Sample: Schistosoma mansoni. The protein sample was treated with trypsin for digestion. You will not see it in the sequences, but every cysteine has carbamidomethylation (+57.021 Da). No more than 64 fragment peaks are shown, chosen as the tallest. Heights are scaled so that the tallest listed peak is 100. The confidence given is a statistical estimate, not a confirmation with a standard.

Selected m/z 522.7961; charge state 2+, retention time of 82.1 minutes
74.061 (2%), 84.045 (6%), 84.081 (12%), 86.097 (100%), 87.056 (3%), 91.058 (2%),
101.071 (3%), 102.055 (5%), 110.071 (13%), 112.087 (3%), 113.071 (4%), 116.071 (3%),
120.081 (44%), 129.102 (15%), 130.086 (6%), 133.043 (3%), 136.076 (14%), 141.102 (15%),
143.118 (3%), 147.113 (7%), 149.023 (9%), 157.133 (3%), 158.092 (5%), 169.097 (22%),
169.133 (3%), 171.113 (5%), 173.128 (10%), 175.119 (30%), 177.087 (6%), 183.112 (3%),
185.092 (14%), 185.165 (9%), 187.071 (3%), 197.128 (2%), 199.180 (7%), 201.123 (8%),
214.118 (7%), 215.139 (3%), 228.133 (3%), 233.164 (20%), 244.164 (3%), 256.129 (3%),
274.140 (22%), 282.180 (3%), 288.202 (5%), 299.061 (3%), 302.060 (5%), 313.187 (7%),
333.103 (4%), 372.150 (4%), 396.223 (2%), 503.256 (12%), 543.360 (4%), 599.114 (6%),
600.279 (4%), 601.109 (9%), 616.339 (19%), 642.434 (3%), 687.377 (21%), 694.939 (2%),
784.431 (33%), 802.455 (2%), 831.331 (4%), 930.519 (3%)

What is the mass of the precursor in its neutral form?
M = (m/z − 1.00728) × 2 = 1043.578 Da.

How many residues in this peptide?
9 amino acid residues.

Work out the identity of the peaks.
175.119: y1 +R, 503.256: y4 +NVD, 616.339: y5 +I, 687.377: y6 +A, 784.431: y7 +P, 158.092: y1-NH3, 233.164: a2, 141.102: internal PA-CO, 169.097: internal PA, 214.118: internal NV, 228.133: internal IN, 282.180: internal IPA, 396.223: internal PAIN, 86.097: imm L/I, 87.056: imm N, 112.087: imm R-NH3, 120.081: imm F

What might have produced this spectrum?
FIPAINVDR
Chance of being right: 0.99

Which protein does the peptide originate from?
Dipeptidyl peptidase 3 (G4VG40), residues 111 to 119.

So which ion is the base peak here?
Identity of m/z 86.097: imm L/I - the immonium ion of leucine or isoleucine.